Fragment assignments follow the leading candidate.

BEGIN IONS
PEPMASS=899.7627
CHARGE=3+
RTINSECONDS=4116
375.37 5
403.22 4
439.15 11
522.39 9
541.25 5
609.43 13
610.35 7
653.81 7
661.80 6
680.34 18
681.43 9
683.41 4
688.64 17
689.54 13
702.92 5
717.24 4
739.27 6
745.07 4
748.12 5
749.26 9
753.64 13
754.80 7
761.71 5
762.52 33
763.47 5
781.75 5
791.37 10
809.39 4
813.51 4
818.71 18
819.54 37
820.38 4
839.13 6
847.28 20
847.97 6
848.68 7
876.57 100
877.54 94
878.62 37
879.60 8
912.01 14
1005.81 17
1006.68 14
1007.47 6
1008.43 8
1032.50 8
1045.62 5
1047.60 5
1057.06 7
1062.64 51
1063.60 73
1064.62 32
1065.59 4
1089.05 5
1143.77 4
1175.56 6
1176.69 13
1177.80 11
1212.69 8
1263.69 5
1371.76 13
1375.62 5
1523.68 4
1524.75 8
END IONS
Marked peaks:
375.37: y3
522.39: y4
609.43: y5
680.34: y6
876.57: y8
439.15: y8^2
1005.81: y9
1062.64: y10
1047.60: b9
1176.69: b10
1375.62: b12
818.71: b14^2
847.28: b15^2
688.64: b12^2 or y13-H2O^2
681.43: y6 M+1
1177.80: b10 M+1
Suggested sequence: ALSDYAHEC[Carbamidomethyl]EQAFLGEPVASFVTR
Confidence in the match: 90%
Molecular formula: C119H177N31O39S; Mass error: +4.5 ppm; Matched intensity: 35%; Bond coverage: 10 of 23; Order not fixed by the main ion series: A1-C9, Q11-A12, F13-L14, P17-V18, V22-R24

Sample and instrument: The biological material was derived from Cutibacterium granulosum DSM 20700. The proteins had been digested by trypsin. Fragmentation: CID; instrument: Orbitrap Fusion Lumos. Fragment tolerance: 0.5 m/z.